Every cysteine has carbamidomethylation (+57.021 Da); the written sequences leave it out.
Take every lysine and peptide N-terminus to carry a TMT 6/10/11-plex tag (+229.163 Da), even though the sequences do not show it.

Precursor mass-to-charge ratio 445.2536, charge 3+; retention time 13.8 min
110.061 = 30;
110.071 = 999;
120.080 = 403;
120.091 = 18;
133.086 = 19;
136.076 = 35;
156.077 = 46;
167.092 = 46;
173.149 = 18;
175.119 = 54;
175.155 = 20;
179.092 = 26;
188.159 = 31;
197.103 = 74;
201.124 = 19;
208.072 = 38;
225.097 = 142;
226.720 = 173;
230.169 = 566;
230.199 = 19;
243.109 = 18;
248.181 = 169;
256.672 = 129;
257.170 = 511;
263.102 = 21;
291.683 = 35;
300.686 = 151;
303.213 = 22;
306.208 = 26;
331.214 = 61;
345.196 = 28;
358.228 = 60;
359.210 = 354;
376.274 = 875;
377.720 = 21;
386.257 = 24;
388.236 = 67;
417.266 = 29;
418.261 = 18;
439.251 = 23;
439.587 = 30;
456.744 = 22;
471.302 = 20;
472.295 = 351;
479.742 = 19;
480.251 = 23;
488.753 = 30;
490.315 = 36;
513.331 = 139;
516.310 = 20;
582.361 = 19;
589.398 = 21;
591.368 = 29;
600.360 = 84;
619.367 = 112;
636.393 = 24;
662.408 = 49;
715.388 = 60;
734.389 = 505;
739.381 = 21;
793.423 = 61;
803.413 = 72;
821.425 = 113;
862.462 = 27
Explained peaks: y1 376.27, y2 513.33, y2++ 257.17, y3 600.36, y3++ 300.69, y4 715.39, y5 862.46, b1 359.21, b2 472.30, b3 619.37, b4 734.39, b5 821.43, b6++ 479.74, y3-H2O 582.36, y3-H2O++ 291.68, b5-H2O 803.41, a1 331.21, a3 591.37, a5 793.42, p-H2O+++ 439.25, internal-SH-CO 197.10, internal-SH 225.10, internal-FD 263.10, immonium H 110.07, immonium F 120.08, whole tag 230.17, p-H2O+++ 13C 439.59
Putative peptide: EIFDSHK
Confidence: 0.99
Next best: -
Monoisotopic mass: 1332.7443 Da; Cleavages seen: 6 of 6; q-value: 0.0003; Observed mass: 1332.739 Da

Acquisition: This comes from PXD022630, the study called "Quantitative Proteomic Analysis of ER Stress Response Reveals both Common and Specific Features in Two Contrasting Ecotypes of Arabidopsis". The material is from Arabidopsis thaliana. Sample conditions: material: whole seedlings. Protease: trypsin. Acquired on Q Exactive with HCD.